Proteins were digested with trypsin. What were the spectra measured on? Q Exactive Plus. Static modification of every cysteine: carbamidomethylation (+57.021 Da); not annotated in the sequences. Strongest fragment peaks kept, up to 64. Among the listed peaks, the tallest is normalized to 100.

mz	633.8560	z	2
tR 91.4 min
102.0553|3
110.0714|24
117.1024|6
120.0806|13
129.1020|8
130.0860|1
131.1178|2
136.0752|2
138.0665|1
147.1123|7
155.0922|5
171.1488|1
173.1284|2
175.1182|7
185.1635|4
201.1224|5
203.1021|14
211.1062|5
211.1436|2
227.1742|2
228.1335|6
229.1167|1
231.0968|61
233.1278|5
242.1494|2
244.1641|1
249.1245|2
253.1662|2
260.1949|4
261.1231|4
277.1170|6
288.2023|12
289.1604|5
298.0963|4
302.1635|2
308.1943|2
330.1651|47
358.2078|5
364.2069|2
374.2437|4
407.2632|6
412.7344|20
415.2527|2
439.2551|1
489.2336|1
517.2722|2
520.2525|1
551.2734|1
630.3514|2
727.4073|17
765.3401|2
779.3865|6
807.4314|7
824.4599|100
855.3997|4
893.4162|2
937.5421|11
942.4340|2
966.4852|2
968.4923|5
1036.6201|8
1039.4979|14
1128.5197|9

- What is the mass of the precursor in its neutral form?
  The expression (m/z − 1.00728) × 2 evaluates to 1265.697 Da.

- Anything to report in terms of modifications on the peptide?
  Nope.

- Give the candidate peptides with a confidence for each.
  #1 TEVIPPLVENR: 0.99

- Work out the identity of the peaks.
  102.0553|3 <Imm-E>
110.0714|24 <unknown>
117.1024|6 <unknown>
120.0806|13 <unknown>
129.1020|8 <unknown>
130.0860|1 <unknown>
131.1178|2 <unknown>
136.0752|2 <unknown>
138.0665|1 <unknown>
147.1123|7 <unknown>
155.0922|5 <unknown>
171.1488|1 <unknown>
173.1284|2 <unknown>
175.1182|7 <y1>
185.1635|4 <unknown>
201.1224|5 <internal EV-CO>
203.1021|14 <a2>
211.1062|5 <internal EV-H2O>
211.1436|2 <internal IP>
227.1742|2 <unknown>
228.1335|6 <unknown>
229.1167|1 <internal EV>
231.0968|61 <b2>
233.1278|5 <unknown>
242.1494|2 <unknown>
244.1641|1 <unknown>
249.1245|2 <unknown>
253.1662|2 <unknown>
260.1949|4 <unknown>
261.1231|4 <unknown>
277.1170|6 <unknown>
288.2023|12 <unknown>
289.1604|5 <y2>
298.0963|4 <unknown>
302.1635|2 <unknown>
308.1943|2 <internal IPP>
330.1651|47 <b3>
358.2078|5 <unknown>
364.2069|2 <y6++>
374.2437|4 <unknown>
407.2632|6 <internal VIPP>
412.7344|20 <y7++>
415.2527|2 <unknown>
439.2551|1 <internal EVIP>
489.2336|1 <unknown>
517.2722|2 <y4>
520.2525|1 <unknown>
551.2734|1 <unknown>
630.3514|2 <y5>
727.4073|17 <y6>
765.3401|2 <unknown>
779.3865|6 <unknown>
807.4314|7 <y7-NH3>
824.4599|100 <y7>
855.3997|4 <unknown>
893.4162|2 <unknown>
937.5421|11 <y8>
942.4340|2 <unknown>
966.4852|2 <unknown>
968.4923|5 <unknown>
1036.6201|8 <y9>
1039.4979|14 <unknown>
1128.5197|9 <unknown>

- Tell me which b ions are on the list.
  b2 and b3.

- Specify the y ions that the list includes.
  y1, y2, y4, y5, y6, y7, y8 and y9.

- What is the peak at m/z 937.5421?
  Peak at m/z 937.5421, assigned y8: the last 8 residues (IPPLVENR), charge 1+.

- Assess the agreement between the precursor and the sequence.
  Computed m/z 633.8563, giving -0.4 ppm error.